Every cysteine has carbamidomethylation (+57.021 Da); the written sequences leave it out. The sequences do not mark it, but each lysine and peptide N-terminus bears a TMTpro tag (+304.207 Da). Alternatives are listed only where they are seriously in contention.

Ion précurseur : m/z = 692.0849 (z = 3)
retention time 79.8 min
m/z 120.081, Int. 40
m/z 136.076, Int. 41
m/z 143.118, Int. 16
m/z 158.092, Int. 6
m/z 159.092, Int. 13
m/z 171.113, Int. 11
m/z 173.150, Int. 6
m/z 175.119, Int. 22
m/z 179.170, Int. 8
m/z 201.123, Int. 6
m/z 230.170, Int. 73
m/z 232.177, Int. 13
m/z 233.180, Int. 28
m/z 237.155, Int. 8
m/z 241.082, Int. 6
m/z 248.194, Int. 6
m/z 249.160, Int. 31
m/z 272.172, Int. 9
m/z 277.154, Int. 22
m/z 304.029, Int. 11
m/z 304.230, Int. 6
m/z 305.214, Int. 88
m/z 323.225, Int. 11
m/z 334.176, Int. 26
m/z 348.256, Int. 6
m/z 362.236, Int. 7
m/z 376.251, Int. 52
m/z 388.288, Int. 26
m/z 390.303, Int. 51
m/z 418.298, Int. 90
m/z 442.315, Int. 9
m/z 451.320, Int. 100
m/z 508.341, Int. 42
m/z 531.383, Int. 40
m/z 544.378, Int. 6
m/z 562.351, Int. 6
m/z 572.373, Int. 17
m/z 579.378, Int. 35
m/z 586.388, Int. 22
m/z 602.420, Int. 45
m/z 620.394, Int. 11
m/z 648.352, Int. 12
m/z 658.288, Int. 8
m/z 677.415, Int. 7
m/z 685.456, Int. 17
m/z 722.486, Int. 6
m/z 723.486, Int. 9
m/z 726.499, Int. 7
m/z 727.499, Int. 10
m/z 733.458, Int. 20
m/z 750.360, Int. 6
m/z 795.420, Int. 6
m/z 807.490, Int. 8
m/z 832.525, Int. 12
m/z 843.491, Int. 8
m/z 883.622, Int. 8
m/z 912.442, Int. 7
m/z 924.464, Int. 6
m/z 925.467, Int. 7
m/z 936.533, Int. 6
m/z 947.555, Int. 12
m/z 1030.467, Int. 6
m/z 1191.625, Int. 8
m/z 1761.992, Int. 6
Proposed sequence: ILAMVDEDKK - very high
PTMs: only the fixed ones
Theoretical neutral mass: 2073.2325 Da
Bond coverage: 8 of 9
From protein: Regucalcin (Rgn, Q03336)
Residues: 89-98
Species: Rattus norvegicus
Specificity: one end was not made by the enzyme
Residues the ladder does not order: E7-D8
Labelled peaks: intact tag = 305.214, a_1 = 390.303, b_1 = 418.298, y_2++ = 442.315, y_1 = 451.320, b_2 = 531.383, b_3 = 602.420, b_4 = 733.458, b_5 = 832.525, y_2 = 883.622, b_6 = 947.555, b_8 = 1191.625

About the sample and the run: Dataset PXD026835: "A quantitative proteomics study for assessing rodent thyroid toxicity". Taxonomy: Rattus norvegicus. Experimental condition: strain: Wistar (RjHan:WI), male; material: liver; fraction: 2. The protein sample was treated with trypsin for digestion. Mass spectrometer: Q Exactive HF. Fragmentation method: HCD.